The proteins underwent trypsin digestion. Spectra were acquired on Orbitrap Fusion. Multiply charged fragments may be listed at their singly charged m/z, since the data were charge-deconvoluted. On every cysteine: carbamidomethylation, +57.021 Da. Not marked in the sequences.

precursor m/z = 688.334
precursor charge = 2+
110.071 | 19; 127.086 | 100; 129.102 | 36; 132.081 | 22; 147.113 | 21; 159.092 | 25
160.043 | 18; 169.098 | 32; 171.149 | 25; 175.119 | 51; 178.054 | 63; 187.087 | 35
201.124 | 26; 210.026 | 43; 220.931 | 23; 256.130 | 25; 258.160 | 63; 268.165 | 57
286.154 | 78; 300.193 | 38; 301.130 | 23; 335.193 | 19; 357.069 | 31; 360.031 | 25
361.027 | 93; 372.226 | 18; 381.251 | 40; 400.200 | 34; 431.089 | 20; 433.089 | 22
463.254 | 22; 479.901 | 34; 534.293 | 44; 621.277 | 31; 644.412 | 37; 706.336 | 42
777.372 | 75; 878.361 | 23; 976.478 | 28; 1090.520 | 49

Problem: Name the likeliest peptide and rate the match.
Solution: VWNAQAGN(+0.98)AGATSK
Confidence: 0.98

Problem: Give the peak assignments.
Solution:
m/z 129.102: y1-H2O+
m/z 147.113: y1+
m/z 159.092: immonium W
m/z 258.160: a2+
m/z 286.154: b2+
m/z 335.193: y3+
m/z 400.200: b3+
m/z 463.254: y5+
m/z 534.293: y6+
m/z 706.336: y8+
m/z 777.372: y9+
m/z 976.478: y11+
m/z 1090.520: y12+